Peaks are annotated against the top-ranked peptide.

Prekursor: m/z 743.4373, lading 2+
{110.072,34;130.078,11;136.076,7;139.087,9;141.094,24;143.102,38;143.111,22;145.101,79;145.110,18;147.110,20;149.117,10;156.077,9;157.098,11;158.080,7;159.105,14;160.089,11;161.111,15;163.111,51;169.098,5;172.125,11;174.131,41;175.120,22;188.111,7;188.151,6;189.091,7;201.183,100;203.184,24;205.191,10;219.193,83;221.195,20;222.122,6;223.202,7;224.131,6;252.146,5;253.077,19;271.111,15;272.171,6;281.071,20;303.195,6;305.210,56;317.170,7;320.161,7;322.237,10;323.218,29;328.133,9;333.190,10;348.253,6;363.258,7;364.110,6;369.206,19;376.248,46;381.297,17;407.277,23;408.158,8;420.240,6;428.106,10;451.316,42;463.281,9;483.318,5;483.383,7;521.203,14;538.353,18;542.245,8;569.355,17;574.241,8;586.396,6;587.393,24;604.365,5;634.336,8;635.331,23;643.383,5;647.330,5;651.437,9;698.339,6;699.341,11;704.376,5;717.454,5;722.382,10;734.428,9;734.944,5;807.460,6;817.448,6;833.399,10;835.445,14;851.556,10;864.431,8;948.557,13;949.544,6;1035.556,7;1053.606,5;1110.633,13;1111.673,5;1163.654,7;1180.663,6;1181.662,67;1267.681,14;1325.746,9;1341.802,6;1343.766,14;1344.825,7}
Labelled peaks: {"y1 +K(itraq8)": 451.316, "y2 +S": 538.353, "y3 +L": 651.437, "y5 +SL": 851.556, "y8 +SGD": 1110.633, "b1 +(itraq8)-A": 376.248, "b2 +S": 463.281, "b4 +GD": 635.331, "b6 +SL": 835.445, "b8 +LS": 1035.556, "y6-H2O": 948.557, "y6-NH3": 949.544, "b6-H2O": 817.448, "a1": 348.253, "parent-H2O^2": 734.428}
Interpretation: (itraq8)-ASGDSLLSK(itraq8) (confidence 90%)
Elemental formula: C50[13C]14H112N16[15N]2O21 | Matched intensity: 15% | Cleavages seen: 6 of 8 | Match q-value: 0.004 | Protein match: Golgi-associated plant pathogenesis-related protein 1 (C7M84_010544, A0A423T3S5) | Position in protein: 92-100 | Precursor neutral mass: 1484.860 Da | Order not shown by the fragments: G3-D4, S5-L6

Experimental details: The analysed material came from Penaeus vannamei. The sample: material: hepatopancreas; treatment: white spot syndrome virus infection; time: 12 h post infection. The digestion used trypsin. Run on Q Exactive HF.